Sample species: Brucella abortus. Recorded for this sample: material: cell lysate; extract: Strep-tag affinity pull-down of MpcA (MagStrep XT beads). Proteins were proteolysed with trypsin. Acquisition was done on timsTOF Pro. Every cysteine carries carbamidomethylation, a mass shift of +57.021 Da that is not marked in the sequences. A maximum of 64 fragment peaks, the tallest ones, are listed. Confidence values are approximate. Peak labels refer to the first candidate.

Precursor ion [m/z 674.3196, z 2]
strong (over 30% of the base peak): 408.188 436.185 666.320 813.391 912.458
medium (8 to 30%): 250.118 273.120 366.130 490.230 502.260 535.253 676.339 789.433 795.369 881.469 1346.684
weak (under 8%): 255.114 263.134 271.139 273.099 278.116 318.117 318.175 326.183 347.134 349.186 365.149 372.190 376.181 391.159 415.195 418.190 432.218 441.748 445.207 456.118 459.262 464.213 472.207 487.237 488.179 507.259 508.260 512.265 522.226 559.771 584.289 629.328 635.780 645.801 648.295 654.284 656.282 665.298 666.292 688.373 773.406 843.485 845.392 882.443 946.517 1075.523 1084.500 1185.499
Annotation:
ion	m/z
y3 +GNK	318.175
y4 +N	432.218
y6 +YA	666.320
y7 +F	813.391
y8 +V	912.458
y9 +Y	1075.523
b3 +ASN	273.120
b4 +Y	436.185
b5 +V	535.253
b7 +FY	845.392
y4-NH3	415.195
b6-NH3	665.298
a4	408.188
a5	507.259
internal-NY-CO	250.118
internal-NY	278.116
internal-SNY-H2O	347.134
internal-SNY	365.149
internal-SNYV	464.213
Peptide: ASNYVFYANGNK
Posterior probability: 99%
Calculated monoisotopic mass: 1346.6255 Da | Mass error: -0.6 ppm | Bonds covered: 7 of 11 | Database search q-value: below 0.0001 | Protein match: Putrescine-binding periplasmic protein (BruAb1_1599, Q57BR1) | Location: 305-316 | Organism: Brucella abortus | Order taken from the database: A1-N3, G10-K12